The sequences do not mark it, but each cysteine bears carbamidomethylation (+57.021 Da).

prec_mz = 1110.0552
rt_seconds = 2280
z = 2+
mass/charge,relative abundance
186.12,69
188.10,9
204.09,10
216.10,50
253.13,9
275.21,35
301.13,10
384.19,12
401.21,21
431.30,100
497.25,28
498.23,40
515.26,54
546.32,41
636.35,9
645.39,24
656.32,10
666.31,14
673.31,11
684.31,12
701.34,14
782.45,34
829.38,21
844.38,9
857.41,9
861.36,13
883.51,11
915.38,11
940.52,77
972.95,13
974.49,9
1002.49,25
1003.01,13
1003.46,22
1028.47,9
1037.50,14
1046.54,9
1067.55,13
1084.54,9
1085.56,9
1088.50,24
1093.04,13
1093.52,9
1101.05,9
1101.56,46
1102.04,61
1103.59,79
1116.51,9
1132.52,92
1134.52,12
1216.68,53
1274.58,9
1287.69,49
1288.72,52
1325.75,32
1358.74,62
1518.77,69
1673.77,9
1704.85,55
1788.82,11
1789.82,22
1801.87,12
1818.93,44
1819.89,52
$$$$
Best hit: NTGKNWCAALYGTHVDGVKK
Certainty: 0.99
Modified residues: only the fixed ones | Formula: C97H151N29O29S | Calculated monoisotopic mass: 2218.0953 Da | Backbone bonds with an ion: 15 of 19 | Source protein: Uncharacterized protein (DPMN_101509, A0A9D4R964) | Location: 111-130 | Measured neutral mass: 2218.096 Da
Assignments: 431.30 [y4] | 1103.59 [y10] | 940.52 [y9] | 186.12 [int GK] | 1518.77 [y14] | 1358.74 [y13] | 1704.85 [y15] | 515.26 [b5] | 1216.68 [y11] | 216.10 [b2] | 1287.69 [y12] | 1101.56 [parent-17(2+)] | 1818.93 [y16] | 546.32 [y5] | 498.23 [b5-17] | 275.21 [y2] | 782.45 [y7] | 497.25 [b5-18] | 645.39 [y6] | 1003.46 [b9] | 1789.82 [b16 M+1] | 401.21 [b4] | 701.34 [b6] | 972.95 [b18(2+)] | 861.36 [b7] | 684.31 [b6-17] | 384.19 [b4-17] | 1801.87 [y16-17] | 1788.82 [b16] | 915.38 [b8-17] | 883.51 [y8] | 301.13 [int NW] | 1101.05 [parent-18(2+)] | 1116.51 [b10] | 1028.47 [b19-17(2+)] | 1085.56 [y10-18] | 188.10 [a2] | 1673.77 [b15]

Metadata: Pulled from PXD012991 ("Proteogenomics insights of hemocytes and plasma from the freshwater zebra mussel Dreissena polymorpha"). Sample origin: Dreissena polymorpha. Proteolysis was carried out with trypsin. Tandem mass spectra were obtained on Q Exactive.